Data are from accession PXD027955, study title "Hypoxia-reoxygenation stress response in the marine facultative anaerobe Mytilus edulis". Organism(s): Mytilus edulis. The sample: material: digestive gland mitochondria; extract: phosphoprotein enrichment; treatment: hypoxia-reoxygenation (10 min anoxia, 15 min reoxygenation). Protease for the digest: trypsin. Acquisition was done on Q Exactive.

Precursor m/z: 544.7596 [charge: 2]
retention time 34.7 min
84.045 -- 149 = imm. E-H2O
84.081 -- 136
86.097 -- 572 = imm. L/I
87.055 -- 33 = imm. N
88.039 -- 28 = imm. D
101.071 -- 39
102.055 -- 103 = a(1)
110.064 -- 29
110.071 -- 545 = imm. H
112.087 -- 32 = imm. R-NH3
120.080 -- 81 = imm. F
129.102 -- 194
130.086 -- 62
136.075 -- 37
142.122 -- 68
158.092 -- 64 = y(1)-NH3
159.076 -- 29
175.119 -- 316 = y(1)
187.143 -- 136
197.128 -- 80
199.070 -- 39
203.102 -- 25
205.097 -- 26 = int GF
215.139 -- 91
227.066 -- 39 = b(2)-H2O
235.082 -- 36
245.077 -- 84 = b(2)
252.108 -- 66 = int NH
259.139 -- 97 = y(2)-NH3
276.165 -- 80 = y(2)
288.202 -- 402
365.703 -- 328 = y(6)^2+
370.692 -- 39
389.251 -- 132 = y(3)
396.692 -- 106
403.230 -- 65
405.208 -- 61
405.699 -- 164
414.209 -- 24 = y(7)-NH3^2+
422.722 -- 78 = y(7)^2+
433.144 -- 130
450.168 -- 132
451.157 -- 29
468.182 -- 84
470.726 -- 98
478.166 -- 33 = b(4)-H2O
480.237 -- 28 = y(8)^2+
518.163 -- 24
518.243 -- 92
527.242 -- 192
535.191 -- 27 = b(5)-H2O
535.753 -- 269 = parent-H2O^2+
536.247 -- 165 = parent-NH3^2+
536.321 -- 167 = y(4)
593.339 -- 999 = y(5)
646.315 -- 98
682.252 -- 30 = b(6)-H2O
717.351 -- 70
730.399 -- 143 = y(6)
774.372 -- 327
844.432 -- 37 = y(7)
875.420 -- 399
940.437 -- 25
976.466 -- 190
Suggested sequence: EDNHGFITR
Certainty: 99%
Next best: n/a
Mass error: -0.0 ppm
Protein match: CRYAB (MEDL_63267, A0A8S3VBZ7)
Location: 132-140
Protein's organism: Mytilus edulis
Probably co-isolated: ITTGAQDDLR (2+, m/z 545.28): b(2) = 215.139; y(2) = 288.202; y(3) = 403.230; y(5) = 646.315; y(6) = 717.351; y(7) = 774.372; y(8) = 875.420; y(9) = 976.466